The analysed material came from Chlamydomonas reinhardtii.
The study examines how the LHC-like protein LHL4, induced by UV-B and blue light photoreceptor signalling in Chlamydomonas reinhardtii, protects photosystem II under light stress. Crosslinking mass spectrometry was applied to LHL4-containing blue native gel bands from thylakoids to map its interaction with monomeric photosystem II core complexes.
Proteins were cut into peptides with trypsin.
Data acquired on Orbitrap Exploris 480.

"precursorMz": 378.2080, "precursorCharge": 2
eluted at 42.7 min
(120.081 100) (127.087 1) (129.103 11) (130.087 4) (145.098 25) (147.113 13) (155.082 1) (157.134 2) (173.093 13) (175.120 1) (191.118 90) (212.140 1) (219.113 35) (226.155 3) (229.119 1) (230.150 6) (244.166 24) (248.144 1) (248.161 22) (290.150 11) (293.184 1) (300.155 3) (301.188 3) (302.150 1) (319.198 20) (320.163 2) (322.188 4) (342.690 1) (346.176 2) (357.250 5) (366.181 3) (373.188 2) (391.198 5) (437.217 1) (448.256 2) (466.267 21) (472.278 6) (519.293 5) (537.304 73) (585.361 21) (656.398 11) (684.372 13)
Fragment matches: 147.113: y(1) +K, 248.161: y(2) +T, 319.198: y(3) +A, 466.267: y(4) +F, 537.304: y(5) +A, 684.372: y(6) +F, 342.690: y(6)^2, 219.113: b(2) +AF, 290.150: b(3) +A, 437.217: b(4) +F, 129.103: y(1)-H2O, 130.087: y(1)-NH3, 230.150: y(2)-H2O, 301.188: y(3)-H2O, 448.256: y(4)-H2O, 519.293: y(5)-H2O, 191.118: a(2), 145.098: AT-CO internal, 155.082: AT-H2O internal, 173.093: AT internal, 302.150: FAT-H2O internal, 320.163: FAT internal, 366.181: FAF internal, 391.198: AFAT internal, 120.081: immonium F
Proposed sequence: AFAFATK (0.99)
Mods: none; Molecular formula: C37H54N8O9; Calculated mass: 754.4014 Da; Mass error: +0.1 ppm; Intensity explained: 84%